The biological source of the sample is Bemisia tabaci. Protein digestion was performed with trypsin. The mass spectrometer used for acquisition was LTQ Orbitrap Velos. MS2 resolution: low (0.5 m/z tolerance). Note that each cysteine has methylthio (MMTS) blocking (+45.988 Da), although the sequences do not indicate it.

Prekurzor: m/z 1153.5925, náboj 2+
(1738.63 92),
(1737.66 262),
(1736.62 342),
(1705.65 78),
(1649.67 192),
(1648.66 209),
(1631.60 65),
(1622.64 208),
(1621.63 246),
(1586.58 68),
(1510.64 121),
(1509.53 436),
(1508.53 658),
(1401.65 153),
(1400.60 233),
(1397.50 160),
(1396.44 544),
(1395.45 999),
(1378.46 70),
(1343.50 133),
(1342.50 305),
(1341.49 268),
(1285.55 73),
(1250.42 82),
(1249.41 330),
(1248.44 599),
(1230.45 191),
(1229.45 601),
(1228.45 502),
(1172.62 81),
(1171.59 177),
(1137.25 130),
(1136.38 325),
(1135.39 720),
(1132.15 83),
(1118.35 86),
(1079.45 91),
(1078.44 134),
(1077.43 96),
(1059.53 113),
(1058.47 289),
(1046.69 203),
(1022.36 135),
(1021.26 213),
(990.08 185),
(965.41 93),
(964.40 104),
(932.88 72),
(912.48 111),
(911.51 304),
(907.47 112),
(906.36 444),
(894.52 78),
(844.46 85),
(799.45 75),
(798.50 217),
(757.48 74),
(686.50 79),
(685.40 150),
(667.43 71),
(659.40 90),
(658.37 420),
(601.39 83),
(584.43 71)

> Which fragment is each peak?
y6 (658.37), y6 M+1 (659.40), b8-NH3 (894.52), y8 (906.36), y8 M+1 (907.47), b8 (911.51), b8 M+1 (912.48), y16++ (932.88), y17++ (990.08), y9 (1021.26), y9 M+1 (1022.36), b9 (1058.47), b9 M+1 (1059.53), y10-NH3 (1118.35), y10 (1135.39), y10 M+1 (1136.38), b10 (1171.59), b10 M+1 (1172.62), y11 (1248.44), y11 M+1 (1249.41), b11 (1285.55), y12-NH3 (1378.46), y12 (1395.45), y12 M+1 (1396.44), b12 (1400.60), b12 M+1 (1401.65), y13 (1508.53), y13 M+1 (1509.53), y14 (1621.63), y14 M+1 (1622.64), b14-NH3 (1631.60), b14 (1648.66), b14 M+1 (1649.67), b15 (1705.65), y15 (1736.62), y15 M+1 (1737.66)

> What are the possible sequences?
1. TLLNKDILFLNDCVGPEVEK [99%]

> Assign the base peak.
m/z 1395.45 corresponds to y12, i.e. the last 12 residues (FLNDCVGPEVEK), charge 1+.

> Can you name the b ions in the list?
b8, b9, b10, b11, b12, b14 and b15.

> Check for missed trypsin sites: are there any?
Uncut after K5; total 1.

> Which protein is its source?
Phosphoglycerate kinase (BEMITA_LOCUS3246, A0A7S5HFZ0), residues 85 to 104.